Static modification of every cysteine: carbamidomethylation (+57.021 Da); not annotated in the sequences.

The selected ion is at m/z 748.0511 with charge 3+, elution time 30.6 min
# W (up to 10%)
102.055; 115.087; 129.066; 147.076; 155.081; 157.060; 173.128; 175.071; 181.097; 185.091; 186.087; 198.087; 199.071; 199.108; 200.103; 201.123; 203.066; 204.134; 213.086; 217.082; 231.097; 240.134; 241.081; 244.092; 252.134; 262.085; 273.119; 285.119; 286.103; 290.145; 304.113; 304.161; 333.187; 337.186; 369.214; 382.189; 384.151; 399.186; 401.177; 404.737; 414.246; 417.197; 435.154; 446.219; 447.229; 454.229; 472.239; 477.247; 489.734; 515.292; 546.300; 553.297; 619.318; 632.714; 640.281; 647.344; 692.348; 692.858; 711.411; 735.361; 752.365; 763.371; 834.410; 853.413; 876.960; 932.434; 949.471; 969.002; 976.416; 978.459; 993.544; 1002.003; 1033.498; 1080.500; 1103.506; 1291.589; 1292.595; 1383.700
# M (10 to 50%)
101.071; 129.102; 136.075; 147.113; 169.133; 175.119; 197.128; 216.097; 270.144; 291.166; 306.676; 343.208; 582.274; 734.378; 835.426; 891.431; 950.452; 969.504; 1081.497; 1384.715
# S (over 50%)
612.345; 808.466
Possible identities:
  AAPPPGQSQAQSQGQPVPTAPAR via the M+1 peak - 0.90
Modifications: none
Formula: C95H153N31O32
Monoisotopic mass: 2240.1298 Da
Share of listed intensity explained: 39%
Cleavages seen: 13 of 22
Organism: Homo sapiens
Neutral mass: 2241.131 Da (M+1 peak)
Residues whose order the peaks leave open: A1-P3, P5-Q7, S8-Q9, A10-Q11, S12-Q13, G14-Q15, P21-A22
Labelled peaks: 175.119 [y_1], 343.208 [y_3], 414.246 [y_4], 515.292 [y_5], 612.345 [y_6], 306.676 [y_6 2+], 711.411 [y_7], 808.466 [y_8], 404.737 [y_8 2+], 993.544 [y_10], 240.134 [b_3], 337.186 [b_4], 619.318 [b_7], 834.410 [b_9], 1033.498 [b_11], 1103.506 [b_12-NH3], 115.087 [a_2], 252.134 [internal-PPG], 270.144 [internal-PTA], 273.119 [internal-GQS], 369.214 [internal-VPTA], 401.177 [internal-GQSQ], 477.247 [internal-PPPGQ], 101.071 [imm. Q]

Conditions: The sample under study is from Homo sapiens. Peptides were generated by digestion with trypsin. Fragmentation technique: HCD.